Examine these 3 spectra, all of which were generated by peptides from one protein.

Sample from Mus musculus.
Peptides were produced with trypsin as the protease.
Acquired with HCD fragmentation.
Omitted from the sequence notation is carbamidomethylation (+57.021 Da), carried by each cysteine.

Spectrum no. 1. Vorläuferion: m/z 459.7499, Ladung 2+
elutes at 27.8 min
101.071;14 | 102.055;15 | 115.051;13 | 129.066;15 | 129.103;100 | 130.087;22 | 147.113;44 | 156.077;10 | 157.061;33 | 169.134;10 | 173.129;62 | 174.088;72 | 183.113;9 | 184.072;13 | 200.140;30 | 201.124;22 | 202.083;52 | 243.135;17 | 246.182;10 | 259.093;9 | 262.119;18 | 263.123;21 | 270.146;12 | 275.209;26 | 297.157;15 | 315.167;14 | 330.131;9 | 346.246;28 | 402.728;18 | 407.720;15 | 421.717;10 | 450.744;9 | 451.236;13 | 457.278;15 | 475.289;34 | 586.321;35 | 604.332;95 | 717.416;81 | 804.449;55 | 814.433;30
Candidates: {"NSLEEAKK": "secure, 99%"}
Peaks accounted for:
- y1-H2O, 129.10
- y5, 604.33
- y6, 717.42
- a2, 174.09
- internal-SL-CO, 173.13
- y7, 804.45
- b2, 202.08
- y1, 147.11
- y5-H2O, 586.32
- y4, 475.29
- internal-AK, 200.14
- y3, 346.25
- y2, 275.21
- y1-NH3, 130.09
- internal-SL, 201.12
- y7²⁺, 402.73
- internal-LE, 243.14
- b3-H2O, 297.16
- y4-H2O, 457.28
- imm E, 102.06
- b3, 315.17
- b2-H2O, 184.07
- precursor-NH3²⁺, 451.24
- internal-EE, 259.09
- internal-SL-H2O, 183.11
- internal-EEA, 330.13
- precursor-H2O²⁺, 450.74

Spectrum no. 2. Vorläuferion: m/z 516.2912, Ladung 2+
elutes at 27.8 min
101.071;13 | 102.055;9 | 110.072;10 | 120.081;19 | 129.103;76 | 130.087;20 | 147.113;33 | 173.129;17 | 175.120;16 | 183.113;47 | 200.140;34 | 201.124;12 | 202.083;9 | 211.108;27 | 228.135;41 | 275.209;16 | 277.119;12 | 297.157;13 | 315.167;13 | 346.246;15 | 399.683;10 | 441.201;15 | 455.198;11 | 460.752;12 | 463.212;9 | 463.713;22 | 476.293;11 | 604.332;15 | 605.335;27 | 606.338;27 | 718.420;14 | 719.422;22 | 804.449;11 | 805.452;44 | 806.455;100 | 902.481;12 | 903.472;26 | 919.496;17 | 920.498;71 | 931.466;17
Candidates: {"LNSLEEAKK": "secure, 99%"}
Peaks accounted for:
- y1-H2O, 129.10
- b2, 228.14
- a2, 200.14
- y1, 147.11
- b2-NH3, 211.11
- y1-NH3, 130.09
- y2, 275.21
- y5, 604.33
- y3, 346.25
- b3, 315.17
- b3-H2O, 297.16
- y7, 804.45
- imm E, 102.06

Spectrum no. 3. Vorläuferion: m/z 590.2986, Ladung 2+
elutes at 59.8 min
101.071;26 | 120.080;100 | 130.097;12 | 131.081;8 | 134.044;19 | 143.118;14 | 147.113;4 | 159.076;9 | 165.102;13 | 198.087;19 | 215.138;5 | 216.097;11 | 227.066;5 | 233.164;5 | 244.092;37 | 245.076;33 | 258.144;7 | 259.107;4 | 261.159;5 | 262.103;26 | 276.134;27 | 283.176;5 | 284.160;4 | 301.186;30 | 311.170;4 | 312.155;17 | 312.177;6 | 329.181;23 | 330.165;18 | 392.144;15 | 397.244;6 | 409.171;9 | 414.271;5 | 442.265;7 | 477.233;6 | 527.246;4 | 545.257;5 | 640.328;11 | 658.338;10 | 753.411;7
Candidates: {"ASGIIDTLFQD": "secure, 99%"}
Peaks accounted for:
- imm F, 120.08
- y2-H2O, 244.09
- y2-NH3, 245.08
- a4, 301.19
- internal-FQ, 276.13
- y2, 262.10
- imm Q, 101.07
- b4, 329.18
- b3-H2O, 198.09
- y1, 134.04
- internal-IDT, 330.17
- internal-IDT-H2O, 312.16
- y3-NH3, 392.14
- b7-H2O, 640.33
- b3, 216.10
- b7, 658.34
- y3, 409.17
- b2, 159.08
- a2, 131.08
- internal-SGI, 258.14
- b5, 442.27
- b8-H2O, 753.41
- internal-DTLF, 477.23
- a5, 414.27
- internal-TL, 215.14
- internal-LF, 261.16
- internal-LF-CO, 233.16
- b4-H2O, 311.17

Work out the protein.
Clusterin (Clu, Q06890).

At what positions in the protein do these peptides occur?
LNSLEEAKK (70-78), NSLEEAKK (71-78), ASGIIDTLFQD (182-192).

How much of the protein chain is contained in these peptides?
20 of 448 residues; coverage 4%.